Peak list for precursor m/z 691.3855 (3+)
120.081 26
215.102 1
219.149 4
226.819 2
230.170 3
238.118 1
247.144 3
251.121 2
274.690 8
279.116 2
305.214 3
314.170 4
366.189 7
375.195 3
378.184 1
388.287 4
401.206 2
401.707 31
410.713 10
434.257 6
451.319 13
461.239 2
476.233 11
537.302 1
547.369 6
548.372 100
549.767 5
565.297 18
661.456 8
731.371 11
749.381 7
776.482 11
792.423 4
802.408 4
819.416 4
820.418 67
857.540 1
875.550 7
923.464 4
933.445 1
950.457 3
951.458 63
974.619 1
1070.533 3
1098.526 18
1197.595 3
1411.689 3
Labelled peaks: [(548.372, "y2"), (820.418, "b5"), (951.458, "b6"), (120.081, "Imm-F"), (565.297, "b2"), (1098.526, "b7"), (451.319, "y1"), (731.371, "b4-H2O"), (776.482, "y4"), (274.690, "y2(2+)"), (661.456, "y3"), (749.381, "b4"), (875.550, "y5"), (434.257, "b1"), (802.408, "b5-H2O"), (219.149, "internal-FV-CO"), (314.170, "internal-VVD"), (923.464, "a6"), (792.423, "a5"), (305.214, "intact tag"), (247.144, "internal-FV"), (1197.595, "b8"), (1070.533, "a7"), (1411.689, "b10"), (279.116, "internal-MF"), (461.239, "internal-FVVD"), (251.121, "internal-MF-CO"), (974.619, "y6"), (537.302, "a2"), (378.184, "internal-MFV"), (215.102, "internal-VD"), (933.445, "b6-H2O"), (857.540, "y5-H2O")]
Possible identities:
#1 (+304.21)-EMPSAMFVVDLPK(+304.21) 99%
Modifications: a TMTpro tag on the N-terminus and a TMTpro tag on K13; Calculated mass: 2071.1343 Da; Share of listed intensity explained: 82%; Bond coverage: 11 of 12; Source protein: Small ribosomal subunit protein uS2 (rpsB, Q6MGY6); Precursor neutral mass: 2071.135 Da; Residues the ladder does not order: P3-S4

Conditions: Sample species: Bdellovibrio bacteriovorus HD100. Recorded for this sample: strain: HD100 and K-12 MG1655; material: cell pellet; genotype: wild type; medium: Ca/HEPES buffer. Digest: trypsin. The mass spectrometer was Orbitrap Fusion Lumos.